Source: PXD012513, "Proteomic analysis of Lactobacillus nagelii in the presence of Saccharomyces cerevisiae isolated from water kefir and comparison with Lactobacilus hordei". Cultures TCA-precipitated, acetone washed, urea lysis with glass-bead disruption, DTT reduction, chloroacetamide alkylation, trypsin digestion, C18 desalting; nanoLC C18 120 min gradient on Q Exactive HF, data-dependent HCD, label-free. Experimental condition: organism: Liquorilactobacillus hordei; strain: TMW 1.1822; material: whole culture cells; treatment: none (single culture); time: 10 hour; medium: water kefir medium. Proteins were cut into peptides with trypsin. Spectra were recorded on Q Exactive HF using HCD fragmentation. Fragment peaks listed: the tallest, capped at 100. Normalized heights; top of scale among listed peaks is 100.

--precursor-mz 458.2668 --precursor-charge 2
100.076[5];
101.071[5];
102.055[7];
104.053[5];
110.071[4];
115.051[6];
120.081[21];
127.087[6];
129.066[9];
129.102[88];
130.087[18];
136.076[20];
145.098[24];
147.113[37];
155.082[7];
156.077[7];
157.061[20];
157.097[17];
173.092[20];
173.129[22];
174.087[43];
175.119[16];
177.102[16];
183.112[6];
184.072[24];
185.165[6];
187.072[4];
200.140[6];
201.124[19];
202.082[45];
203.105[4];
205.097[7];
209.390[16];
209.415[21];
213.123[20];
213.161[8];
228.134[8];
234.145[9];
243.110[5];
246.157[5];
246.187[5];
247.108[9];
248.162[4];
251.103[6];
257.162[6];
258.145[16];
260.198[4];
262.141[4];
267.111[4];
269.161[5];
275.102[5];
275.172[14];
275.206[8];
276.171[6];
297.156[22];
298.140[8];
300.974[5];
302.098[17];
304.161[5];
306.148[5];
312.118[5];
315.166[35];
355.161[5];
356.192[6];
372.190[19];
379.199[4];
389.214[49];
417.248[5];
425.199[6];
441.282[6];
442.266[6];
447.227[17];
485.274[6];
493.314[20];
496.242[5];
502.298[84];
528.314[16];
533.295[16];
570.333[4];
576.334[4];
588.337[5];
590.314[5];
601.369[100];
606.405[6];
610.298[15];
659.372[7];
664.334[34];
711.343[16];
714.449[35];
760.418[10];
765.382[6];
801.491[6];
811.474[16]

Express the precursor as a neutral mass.
914.519 Da, obtained as 2 × (m/z − 1.00728).

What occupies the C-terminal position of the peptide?
K (lysine).

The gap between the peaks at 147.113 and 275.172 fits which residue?
Peak-to-peak difference 128.059; matches glutamine (Q), residue mass 128.059.

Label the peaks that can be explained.
147.113 (y1 +K); 275.172 (y2 +Q); 389.214 (y3 +N); 502.298 (y4 +I); 601.369 (y5 +V); 714.449 (y6 +L); 202.082 (b2 +NS); 315.166 (b3 +L); 129.102 (y1-H2O); 130.087 (y1-NH3); 257.162 (y2-H2O); 258.145 (y2-NH3); 372.190 (y3-NH3); 485.274 (y4-NH3); 184.072 (b2-H2O); 297.156 (b3-H2O); 298.140 (b3-NH3); 174.087 (a2); 173.129 (internal SL-CO); 183.112 (internal SL-H2O); 185.165 (internal LV-CO); 200.140 (internal IN-CO); 201.124 (internal SL); 213.161 (internal LV); 228.134 (internal IN); 243.110 (internal NQ); 356.192 (internal INQ); 101.071 (immonium Q)

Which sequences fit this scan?
NSLVINQK (confidence 99%)

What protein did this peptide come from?
Uncharacterized protein (BSQ49_04905, A0A3Q8C996, Liquorilactobacillus hordei), residues 101 to 108.

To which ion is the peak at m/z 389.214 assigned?
Ion: y3. m/z: 389.214. Corresponds to the last 3 residues (NQK), charge 1+.